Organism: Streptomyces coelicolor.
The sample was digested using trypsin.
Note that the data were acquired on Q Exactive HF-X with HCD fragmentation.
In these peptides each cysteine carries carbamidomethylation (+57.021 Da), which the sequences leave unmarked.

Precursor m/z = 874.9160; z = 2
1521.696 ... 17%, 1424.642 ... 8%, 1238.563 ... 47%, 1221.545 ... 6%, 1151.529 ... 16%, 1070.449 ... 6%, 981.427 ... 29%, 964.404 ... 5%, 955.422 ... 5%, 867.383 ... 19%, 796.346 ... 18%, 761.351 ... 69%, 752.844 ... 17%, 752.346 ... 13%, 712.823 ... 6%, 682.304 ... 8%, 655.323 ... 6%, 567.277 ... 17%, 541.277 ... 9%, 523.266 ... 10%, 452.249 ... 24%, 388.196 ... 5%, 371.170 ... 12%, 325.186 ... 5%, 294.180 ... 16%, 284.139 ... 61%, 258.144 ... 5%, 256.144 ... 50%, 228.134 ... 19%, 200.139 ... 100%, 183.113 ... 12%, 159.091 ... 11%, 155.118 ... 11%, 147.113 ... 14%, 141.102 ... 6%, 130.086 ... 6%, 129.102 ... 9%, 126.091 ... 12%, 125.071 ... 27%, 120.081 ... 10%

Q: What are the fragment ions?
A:
| m/z | ion |
|---|---|
| 120.081 | immonium F |
| 126.091 | immonium K(ac)-NH3 |
| 129.102 | y1-H2O |
| 130.086 | y1-NH3 |
| 147.113 | y1 |
| 159.091 | immonium W |
| 200.139 | a2 |
| 228.134 | b2 |
| 256.144 | internal-PW-CO |
| 258.144 | internal-SK[Acetyl] |
| 284.139 | internal-PW |
| 294.180 | y2 |
| 325.186 | b3 |
| 371.170 | internal-PWS |
| 452.249 | y4 |
| 541.277 | internal-PWSK[Acetyl] |
| 567.277 | y5 |
| 655.323 | internal-PWSK[Acetyl]N |
| 682.304 | y6 |
| 712.823 | y12++ |
| 752.346 | y13-H2O++ |
| 752.844 | y13-NH3++ |
| 761.351 | y13++ |
| 796.346 | y7 |
| 867.383 | y8 |
| 964.404 | y9-NH3 |
| 981.427 | y9 |
| 1151.529 | y10 |
| 1221.545 | y11-NH3 |
| 1238.563 | y11 |
| 1424.642 | y12 |
| 1521.696 | y13 |

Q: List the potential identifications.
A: NIPWSK[Acetyl]NANDDGTFK
Chance of being right: 99%

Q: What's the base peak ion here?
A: Ion a2 is the peak at m/z 200.139: the first 2 residues (NI), charge 1+, minus CO.

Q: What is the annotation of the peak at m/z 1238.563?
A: The ion y11 accounts for m/z 1238.563: the last 11 residues (SKNANDDGTFK), charge 1+.